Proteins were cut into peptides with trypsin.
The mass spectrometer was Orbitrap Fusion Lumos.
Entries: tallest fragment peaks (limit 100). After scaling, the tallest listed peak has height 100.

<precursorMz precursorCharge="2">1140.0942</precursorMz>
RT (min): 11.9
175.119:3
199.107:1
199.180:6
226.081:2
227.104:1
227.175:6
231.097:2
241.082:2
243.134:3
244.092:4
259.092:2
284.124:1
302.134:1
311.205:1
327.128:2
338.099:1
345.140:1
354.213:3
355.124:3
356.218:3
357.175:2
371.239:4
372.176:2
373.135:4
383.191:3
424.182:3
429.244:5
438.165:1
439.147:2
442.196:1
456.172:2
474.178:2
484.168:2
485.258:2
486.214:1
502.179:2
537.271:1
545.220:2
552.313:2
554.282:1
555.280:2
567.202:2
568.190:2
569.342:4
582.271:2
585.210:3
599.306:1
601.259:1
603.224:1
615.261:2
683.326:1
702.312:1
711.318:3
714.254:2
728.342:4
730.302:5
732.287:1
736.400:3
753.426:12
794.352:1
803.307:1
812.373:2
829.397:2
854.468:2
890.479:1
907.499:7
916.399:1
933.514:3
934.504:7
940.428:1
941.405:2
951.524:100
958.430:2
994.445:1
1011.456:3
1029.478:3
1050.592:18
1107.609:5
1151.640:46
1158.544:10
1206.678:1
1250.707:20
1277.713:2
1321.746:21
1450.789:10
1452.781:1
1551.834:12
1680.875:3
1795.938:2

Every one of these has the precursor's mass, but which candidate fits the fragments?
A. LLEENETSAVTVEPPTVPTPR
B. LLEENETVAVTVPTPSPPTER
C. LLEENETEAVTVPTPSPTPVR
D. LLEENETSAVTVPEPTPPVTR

C, peptide LLEENETEAVTVPTPSPTPVR.

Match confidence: secure, 99%
Peak labels: y1 at 175.119, internal PT at 199.107, a2 at 199.180, internal EN-18 at 226.081, b2 at 227.175, internal ET at 231.097, internal EE-18 at 241.082, internal LE at 243.134, internal EN at 244.092, internal EE at 259.092, internal TEA-18 at 284.124, internal TEA at 302.134, internal NET-18 at 327.128, internal NET at 345.140, y3-17 at 354.213, internal EEN-18 at 355.124, b3 at 356.218, y3 at 371.239, internal LEE at 372.176, internal EEN at 373.135, internal PTPS at 383.191, b4 at 485.258, internal EENE at 502.179, y5-17 at 552.313, y5 at 569.342, b5-17 at 582.271, b5 at 599.306, b6-17 at 711.318, b6 at 728.342, y7-17 at 736.400, y7 at 753.426, b7-17 at 812.373, b7 at 829.397, y8 at 854.468, y9-18 at 933.514, y9-17 at 934.504, b8-18 at 940.428, b8-17 at 941.405, y9 at 951.524, b8 at 958.430, b9-18 at 1011.456, b9 at 1029.478, y10 at 1050.592, y11 at 1151.640, y12 at 1250.707, y13 at 1321.746, y14 at 1450.789, y15 at 1551.834, y16 at 1680.875